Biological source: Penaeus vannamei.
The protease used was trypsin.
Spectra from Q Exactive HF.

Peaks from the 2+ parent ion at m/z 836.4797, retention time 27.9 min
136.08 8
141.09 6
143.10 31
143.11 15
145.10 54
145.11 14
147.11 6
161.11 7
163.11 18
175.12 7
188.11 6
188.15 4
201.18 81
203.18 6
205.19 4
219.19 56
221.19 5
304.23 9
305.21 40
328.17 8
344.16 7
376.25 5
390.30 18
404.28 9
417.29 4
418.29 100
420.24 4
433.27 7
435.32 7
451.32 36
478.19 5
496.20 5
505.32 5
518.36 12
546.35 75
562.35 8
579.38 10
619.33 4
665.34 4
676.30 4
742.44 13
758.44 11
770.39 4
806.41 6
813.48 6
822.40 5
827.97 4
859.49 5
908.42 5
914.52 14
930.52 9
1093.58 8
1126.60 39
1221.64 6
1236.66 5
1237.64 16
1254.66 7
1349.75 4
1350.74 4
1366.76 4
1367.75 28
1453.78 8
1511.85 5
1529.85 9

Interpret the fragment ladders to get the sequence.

The precursor appears at m/z 836.4797 with charge 2+; its neutral mass is 1670.945 Da.

The y ions, taken from the C-terminus, build up from water plus a proton (19.018):
y1 451.32: +432.30 = K(+304.21)
y2 579.38: +128.06 = Q
y3 742.44: +163.06 = Y
y4 813.48: +71.04 = A
y5 914.52: +101.04 = T
y7 1126.60: +212.08 = perhaps D + P (order unknown)
y8 1254.66: +128.06 = Q
Whole peptide (MH+) minus the last y ion: 417.29 = L/I with the terminal +304.21

Reading the b ions from the N-terminus, with a proton (1.007) as the start:
b1 418.29: +417.28 = L/I with the terminal +304.21
b2 546.35: +128.06 = Q
b4 758.44: +212.09 = perhaps D + P (order unknown)
b5 859.49: +101.05 = T
b6 930.52: +71.03 = A
b7 1093.58: +163.06 = Y
b8 1221.64: +128.06 = Q
Gap from the last b ion to MH+ - H2O: 432.30 = K(+304.21)

The steps fix [iTRAQ8plex]-LQ<gap 212.09>TAYQK[iTRAQ8plex], where a mass stands for residues that they leave open. Each L may be isoleucine.

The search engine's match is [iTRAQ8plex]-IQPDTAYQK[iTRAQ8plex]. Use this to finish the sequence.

212.09: PD, 212.080 by calculation
The peptide's calculated mass is 1670.945 Da.

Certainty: secure, 99%
Ions assigned: imm Y at 136.08 | intact tag at 305.21 | a1 at 390.30 | b1 at 418.29 | y1 at 451.32 | a2 at 518.36 | b2 at 546.35 | y2-NH3 at 562.35 | y2 at 579.38 | y3 at 742.44 | b4 at 758.44 | y4 at 813.48 | precursor-NH3(2+) at 827.97 | b5 at 859.49 | y5 at 914.52 | b6 at 930.52 | b7 at 1093.58 | y7 at 1126.60 | b8 at 1221.64 | y8-H2O at 1236.66 | y8-NH3 at 1237.64 | y8 at 1254.66